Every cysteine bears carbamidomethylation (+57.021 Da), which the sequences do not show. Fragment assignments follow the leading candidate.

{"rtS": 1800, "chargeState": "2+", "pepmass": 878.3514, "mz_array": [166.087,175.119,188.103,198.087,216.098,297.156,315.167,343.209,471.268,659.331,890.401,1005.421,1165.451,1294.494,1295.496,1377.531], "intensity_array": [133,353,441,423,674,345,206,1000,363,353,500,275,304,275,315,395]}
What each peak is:
y1 +R	175.12
y3 +PA	343.21
y4 +Q	471.27
y6 +GM	659.33
y8 +AC	890.40
y9 +D	1005.42
y10 +C	1165.45
y11 +E	1294.49
b2 +NT	216.10
b3 +V	315.17
y12-64	1377.53
b2-18	198.09
b3-18	297.16
a2	188.10
y11 13C	1295.50
Match: NTVM[Oxidation]ECDACGMQPAR (99%)
Mods: oxidation on M4; Formula: C66H110N22O26S4; Monoisotopic mass: 1754.6844 Da; Intensity explained: 98%; Protein's organism: Equus caballus; Observed mass: 1754.688 Da

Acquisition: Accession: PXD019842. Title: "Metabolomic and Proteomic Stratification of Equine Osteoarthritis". The sample material stems from Equus caballus. Conditions of this sample: material: synovial fluid; extract: ProteoMiner depleted. Proteins were cut into peptides with trypsin. Instrument of acquisition: Q Exactive.